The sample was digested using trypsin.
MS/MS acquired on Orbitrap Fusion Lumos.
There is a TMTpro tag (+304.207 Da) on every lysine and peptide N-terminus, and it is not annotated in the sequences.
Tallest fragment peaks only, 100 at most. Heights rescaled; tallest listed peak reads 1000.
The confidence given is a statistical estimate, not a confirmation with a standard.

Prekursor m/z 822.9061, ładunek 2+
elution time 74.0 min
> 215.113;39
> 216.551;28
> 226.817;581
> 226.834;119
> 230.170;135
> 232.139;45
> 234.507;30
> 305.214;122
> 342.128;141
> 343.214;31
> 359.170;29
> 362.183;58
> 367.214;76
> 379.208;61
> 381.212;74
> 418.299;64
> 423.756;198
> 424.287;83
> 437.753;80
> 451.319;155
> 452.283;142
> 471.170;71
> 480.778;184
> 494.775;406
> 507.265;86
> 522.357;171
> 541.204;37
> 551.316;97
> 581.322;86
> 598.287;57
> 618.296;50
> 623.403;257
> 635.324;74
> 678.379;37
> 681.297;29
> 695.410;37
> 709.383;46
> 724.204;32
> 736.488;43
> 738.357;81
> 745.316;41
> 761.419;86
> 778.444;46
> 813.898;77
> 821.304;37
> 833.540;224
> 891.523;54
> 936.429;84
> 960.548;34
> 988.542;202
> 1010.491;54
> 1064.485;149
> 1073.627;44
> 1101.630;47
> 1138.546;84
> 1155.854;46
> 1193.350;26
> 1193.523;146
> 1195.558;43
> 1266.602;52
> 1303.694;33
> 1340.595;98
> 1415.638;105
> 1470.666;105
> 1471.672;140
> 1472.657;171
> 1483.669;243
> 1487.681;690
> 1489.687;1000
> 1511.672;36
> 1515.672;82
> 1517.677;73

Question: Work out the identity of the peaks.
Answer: y9 (1064.485), y10 (1193.523), b1 (452.283), whole tag (305.214), y5 (507.265), b2 (581.322), y8 (936.429), b6 (1138.546), a1 (424.287), precursor-H2O++ (813.898), y6 (635.324), y3 (379.208), y3-NH3 (362.183), b5 (1010.491), b8 (1266.602), y6-NH3 (618.296), b3 (709.383), y2 (232.139), b7 (1195.558), y2-NH3 (215.113)

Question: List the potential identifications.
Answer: FEQDWQGAFGR
Posterior probability: 99%
Could also be: none found

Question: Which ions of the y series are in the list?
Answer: y2, y3, y5, y6, y8, y9 and y10.

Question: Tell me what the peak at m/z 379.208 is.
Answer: m/z: 379.208 | Ion: y3 | Description: the last 3 residues (FGR), charge 1+